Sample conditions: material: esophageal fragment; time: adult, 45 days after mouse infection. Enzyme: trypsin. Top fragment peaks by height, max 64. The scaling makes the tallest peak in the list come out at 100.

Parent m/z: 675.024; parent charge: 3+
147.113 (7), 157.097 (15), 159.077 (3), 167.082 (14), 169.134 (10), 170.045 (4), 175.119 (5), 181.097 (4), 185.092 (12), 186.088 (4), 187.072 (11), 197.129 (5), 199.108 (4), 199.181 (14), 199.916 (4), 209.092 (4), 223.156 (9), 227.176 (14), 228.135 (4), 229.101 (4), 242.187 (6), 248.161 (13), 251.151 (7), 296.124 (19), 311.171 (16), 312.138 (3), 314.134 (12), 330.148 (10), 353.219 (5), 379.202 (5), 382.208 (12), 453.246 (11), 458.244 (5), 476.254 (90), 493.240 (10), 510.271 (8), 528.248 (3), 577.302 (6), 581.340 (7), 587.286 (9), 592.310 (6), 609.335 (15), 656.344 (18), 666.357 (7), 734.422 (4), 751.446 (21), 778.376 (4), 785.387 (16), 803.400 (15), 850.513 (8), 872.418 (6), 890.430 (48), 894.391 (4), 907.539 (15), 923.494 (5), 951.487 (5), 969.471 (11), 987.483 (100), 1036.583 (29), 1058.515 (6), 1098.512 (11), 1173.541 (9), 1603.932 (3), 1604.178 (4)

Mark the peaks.
y1 +K 147.113
y2 +T 248.161
y3 +M 379.202
y4 +P 476.254
y5 +T 577.302
y7 +EP 803.400
y8 +S 890.430
y9 +P 987.483
y11 +GE 1173.541
b2 +IK 242.187
b8 751.446
b9 +V 850.513
b10 +G 907.539
b11 +E 1036.583
y3-H2O²⁺ 181.097
y4-H2O 458.244
y6-H2O 656.344
y7-H2O 785.387
y8-H2O 872.418
y9-H2O 969.471
y10-H2O 1098.512
b8-NH3 734.422
b14-H2O²⁺ 666.357
internal-GV 157.097
internal-GE-CO 159.077
internal-PS-H2O 167.082
internal-PV-CO 169.134
internal-PS 185.092
internal-NA 186.088
internal-GE 187.072
internal-PV 197.129
internal-PT 199.108
internal-AGV 228.135
internal-PM 229.101
internal-EPS-H2O 296.124
internal-PVN 311.171
internal-TPM-H2O 312.138
internal-EPS 314.134
internal-TPM 330.148
internal-PVNA 382.208
internal-PVNAA 453.246
internal-PVNAAG 510.271
internal-PTPMT 528.248

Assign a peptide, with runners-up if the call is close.
1. IKPVNAAGVGEPSEPTPMTK	99%